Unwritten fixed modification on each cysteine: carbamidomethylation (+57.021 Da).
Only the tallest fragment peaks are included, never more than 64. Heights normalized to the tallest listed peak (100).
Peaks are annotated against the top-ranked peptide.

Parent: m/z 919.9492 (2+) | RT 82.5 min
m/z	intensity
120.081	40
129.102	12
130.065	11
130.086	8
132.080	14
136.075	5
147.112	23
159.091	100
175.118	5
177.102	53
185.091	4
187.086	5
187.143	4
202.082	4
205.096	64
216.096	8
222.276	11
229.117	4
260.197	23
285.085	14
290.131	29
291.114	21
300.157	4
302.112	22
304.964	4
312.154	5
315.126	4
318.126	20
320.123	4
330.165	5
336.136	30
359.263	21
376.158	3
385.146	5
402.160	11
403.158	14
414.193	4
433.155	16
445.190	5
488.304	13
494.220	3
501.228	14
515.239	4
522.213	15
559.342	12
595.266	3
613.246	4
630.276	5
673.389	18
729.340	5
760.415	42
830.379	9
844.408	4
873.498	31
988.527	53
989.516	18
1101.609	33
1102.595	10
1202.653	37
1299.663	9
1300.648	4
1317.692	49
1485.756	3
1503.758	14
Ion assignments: 147.112 y1 | 260.197 y2 | 359.263 y3 | 488.304 y4 | 559.342 y5 | 673.389 y6 | 760.415 y7 | 873.498 y8 | 988.527 y9 | 1101.609 y10 | 1202.653 y11 | 1317.692 y12 | 1503.758 y13 | 205.096 b2 | 336.136 b3 | 522.213 b4 | 129.102 y1-H2O | 130.086 y1-NH3 | 1299.663 y12-H2O | 1300.648 y12-NH3 | 1485.756 y13-H2O | 187.086 b2-H2O | 318.126 b3-H2O | 177.102 a2 | 494.220 a4 | 202.082 internal SN | 229.117 internal LD | 302.112 internal WD | 312.154 internal DTL-H2O | 315.126 internal NAE | 330.165 internal DTL | 385.146 internal WDT-H2O | 402.160 internal SNAE | 403.158 internal WDT | 414.193 internal NAEV | 433.155 internal MWD | 445.190 internal DTLD | 120.081 Imm-F | 159.091 Imm-W
Proposed peptides:
1. GFMWDTLDLSNAEVLK 99%
Mods: none
Calculated monoisotopic mass: 1837.8920 Da
Share of listed intensity explained: 79%
Bonds covered: 14 of 15
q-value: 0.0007
Neutral mass: 1837.884 Da
Order not shown by the fragments: G1-F2

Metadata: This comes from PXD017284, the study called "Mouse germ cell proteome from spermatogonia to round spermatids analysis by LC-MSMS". Origin (species): Mus musculus. Experimental condition: material: male germ cells; fraction: fraction 3. The sample was digested using trypsin. Instrument: Q Exactive HF (fragmentation by HCD).